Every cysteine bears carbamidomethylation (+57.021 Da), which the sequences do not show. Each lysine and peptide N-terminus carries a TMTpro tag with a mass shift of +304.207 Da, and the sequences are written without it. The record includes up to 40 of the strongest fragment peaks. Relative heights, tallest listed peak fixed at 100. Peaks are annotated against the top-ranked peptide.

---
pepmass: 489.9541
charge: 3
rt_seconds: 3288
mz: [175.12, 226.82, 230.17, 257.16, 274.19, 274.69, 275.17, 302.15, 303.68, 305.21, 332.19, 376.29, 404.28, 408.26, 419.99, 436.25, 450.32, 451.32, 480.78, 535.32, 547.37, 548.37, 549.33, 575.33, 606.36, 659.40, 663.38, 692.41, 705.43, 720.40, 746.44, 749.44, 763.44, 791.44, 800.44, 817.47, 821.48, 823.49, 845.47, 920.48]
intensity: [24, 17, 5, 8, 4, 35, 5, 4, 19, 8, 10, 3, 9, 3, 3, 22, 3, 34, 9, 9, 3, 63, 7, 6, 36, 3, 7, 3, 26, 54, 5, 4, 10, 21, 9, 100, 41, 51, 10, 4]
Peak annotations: 451.32 is y1, 548.37 is y2, 274.69 is y2²⁺, 436.25 is b1, 606.36 is b3, 663.38 is b4, 720.40 is b5, 791.44 is b6, 920.48 is b7, 659.40 is y3-H2O, 845.47 is y6-NH3, 408.26 is a1, 692.41 is a5, 763.44 is a6, 305.21 is whole tag
Possible identities:
* MLGGGAEPK (firm, 99%)
PTMs: only the fixed ones; Molecular formula: C52[13C]14H112N12[15N]4O18S; Calculated mass: 1466.8412 Da; Error: -0.5 ppm; Bond coverage: 7 of 8; Organism: Bdellovibrio bacteriovorus; Cleavage: one end was not made by the enzyme

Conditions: For digestion, trypsin was used. What were the spectra measured on? Orbitrap Fusion Lumos.